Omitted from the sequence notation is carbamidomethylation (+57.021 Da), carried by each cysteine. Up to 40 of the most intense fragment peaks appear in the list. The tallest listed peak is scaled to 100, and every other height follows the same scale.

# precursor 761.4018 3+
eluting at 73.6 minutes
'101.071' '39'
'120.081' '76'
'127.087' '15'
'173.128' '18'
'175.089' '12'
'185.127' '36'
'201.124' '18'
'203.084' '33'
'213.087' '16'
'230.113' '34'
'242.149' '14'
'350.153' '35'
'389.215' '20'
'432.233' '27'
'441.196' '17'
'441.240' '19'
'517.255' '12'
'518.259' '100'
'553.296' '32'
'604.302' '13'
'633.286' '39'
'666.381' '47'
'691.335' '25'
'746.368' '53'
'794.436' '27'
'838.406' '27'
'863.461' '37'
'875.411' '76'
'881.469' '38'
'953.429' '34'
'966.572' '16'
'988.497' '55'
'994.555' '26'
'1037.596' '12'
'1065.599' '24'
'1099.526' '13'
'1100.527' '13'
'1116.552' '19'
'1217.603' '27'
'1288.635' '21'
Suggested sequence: AR[+10.0083]DSLIQSLATQLELDGFER[+10.0083]
Estimated probability: 0.99
Lower-ranked matches: nothing close
Precursor error: +0.8 ppm | Intensity explained: 77% | Taxon: Homo sapiens | Residues whose order the peaks leave open: A1-L5, G17-E19
Annotation: 101.071 (imm Q), 120.081 (imm F), 173.128 (internal SL-CO), 185.127 (y1), 201.124 (internal SL), 230.113 (internal TQ), 242.149 (internal IQ), 432.233 (b8-H2O^2+), 441.240 (b8^2+), 518.259 (y4), 553.296 (b5), 633.286 (y5), 666.381 (b6), 746.368 (y6), 794.436 (b7), 863.461 (b8-H2O), 875.411 (y7), 881.469 (b8), 988.497 (y8), 994.555 (b9), 1037.596 (a10), 1065.599 (b10), 1099.526 (y9-NH3), 1100.527 (y9-NH3 13C), 1116.552 (y9), 1217.603 (y10), 1288.635 (y11)

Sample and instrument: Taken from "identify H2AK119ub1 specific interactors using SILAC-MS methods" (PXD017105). Organism(s): Homo sapiens. Recorded for this sample: strain: HEK293T; material: nuclear extract pull-down; extract: mononucleosome pull-down, in-gel digest; bait: H2AK119ub1 mononucleosome and unmodified H2A mononucleosome mixed. The proteins were cleaved with trypsin. Peptides were fragmented with HCD and the spectra were recorded on Q Exactive.